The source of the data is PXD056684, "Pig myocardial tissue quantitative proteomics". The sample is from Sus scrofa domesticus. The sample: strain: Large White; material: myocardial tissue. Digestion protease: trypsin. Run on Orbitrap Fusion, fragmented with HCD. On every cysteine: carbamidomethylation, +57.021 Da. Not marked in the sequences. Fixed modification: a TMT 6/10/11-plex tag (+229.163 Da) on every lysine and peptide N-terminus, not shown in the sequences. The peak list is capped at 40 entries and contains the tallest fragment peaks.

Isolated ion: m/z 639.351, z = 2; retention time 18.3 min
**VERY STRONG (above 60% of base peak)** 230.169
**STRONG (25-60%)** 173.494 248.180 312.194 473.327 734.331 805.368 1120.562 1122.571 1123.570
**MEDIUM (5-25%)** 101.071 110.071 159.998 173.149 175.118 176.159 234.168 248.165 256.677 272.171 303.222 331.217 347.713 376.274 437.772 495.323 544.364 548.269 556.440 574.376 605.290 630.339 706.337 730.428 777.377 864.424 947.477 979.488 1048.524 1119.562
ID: TGCGEAPK, very strong, 99%
Modifications: only the fixed ones
Calculated mass: 1276.6851 Da
Matched intensity: 46%
Cleavages seen: 6 of 7
What each peak is: tag ion 230.169 | y2 473.327 | b5 734.331 | b6 805.368 | a5 706.337 | y3 544.364 | y1 376.274 | y7 947.477 | b1 331.217 | y5 730.428 | a6 777.377 | a1 303.222 | b3 548.269 | b4 605.290 | prec-H2O^2 630.339